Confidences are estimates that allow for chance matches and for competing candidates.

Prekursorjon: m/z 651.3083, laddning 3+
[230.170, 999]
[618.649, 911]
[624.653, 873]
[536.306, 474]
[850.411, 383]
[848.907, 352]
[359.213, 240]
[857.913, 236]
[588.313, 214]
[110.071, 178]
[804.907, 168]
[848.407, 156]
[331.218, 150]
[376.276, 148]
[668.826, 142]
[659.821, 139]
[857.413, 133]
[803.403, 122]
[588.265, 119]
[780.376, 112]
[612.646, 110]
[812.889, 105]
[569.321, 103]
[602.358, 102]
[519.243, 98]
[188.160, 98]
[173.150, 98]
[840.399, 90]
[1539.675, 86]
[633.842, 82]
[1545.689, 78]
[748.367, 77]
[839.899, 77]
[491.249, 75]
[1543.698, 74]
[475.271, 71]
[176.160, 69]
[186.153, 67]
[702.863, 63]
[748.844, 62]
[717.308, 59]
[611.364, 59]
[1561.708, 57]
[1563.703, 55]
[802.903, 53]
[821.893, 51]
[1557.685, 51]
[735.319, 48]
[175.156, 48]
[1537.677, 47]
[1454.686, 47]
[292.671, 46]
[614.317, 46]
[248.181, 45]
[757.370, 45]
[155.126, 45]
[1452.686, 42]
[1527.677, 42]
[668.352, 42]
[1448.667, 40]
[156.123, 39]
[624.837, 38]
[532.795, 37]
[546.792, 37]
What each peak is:
  230.170 whole tag
  618.649 p-H3PO4 3+
  536.306 y2
  359.213 b1
  331.218 a1
  376.276 y1
  659.821 b7-H3PO4 2+
  588.265 b3-H3PO4
  780.376 y4
  569.321 y5 2+
  519.243 b2
  633.842 y6 2+
  748.367 y8-H3PO4 2+
  491.249 a2
  717.308 b4-H3PO4
  668.352 y7-H3PO4 2+
  624.837 y6-H2O 2+
Peptide call: (tmt)-EC(cam)S(ph)EK(tmt)EDC(cam)K(tmt)
Confidence: 99%
Competing matches: n/a
Mods: a TMT 6/10/11-plex tag on the N-terminus, carbamidomethylation on C2, phosphorylation on S3, a TMT 6/10/11-plex tag on K5, carbamidomethylation on C8 and a TMT 6/10/11-plex tag on K9; Theoretical neutral mass: 1950.9037 Da; Bonds covered: 7 of 8; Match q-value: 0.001; Protein match: Trs120/TRAPPC9 first Ig-like domain-containing protein (PF3D7_0719900, Q8IBQ3); Protein positions: 2074-2082; Protein's organism: Plasmodium falciparum; Neutral mass: 1950.903 Da; Order taken from the database: E6-D7

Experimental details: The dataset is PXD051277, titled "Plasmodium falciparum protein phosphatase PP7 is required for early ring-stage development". The sample derives from Plasmodium falciparum 3D7. Sample conditions: strain: 3D7 DiCre PP7-HA:loxP; material: schizonts (saponin-lysed parasite pellet); medium: RPMI 1640 with Albumax II in human erythrocytes; extract: SMOAC phosphopeptide enrichment, basic reversed-phase fractionation; tmt channels: vehicle (DMSO) vs rapamycin-induced PP7 disruption, 5 each; fraction: fraction 4. Proteolysis: trypsin. The measurements used Orbitrap Eclipse as the mass spectrometer and HCD for fragmentation.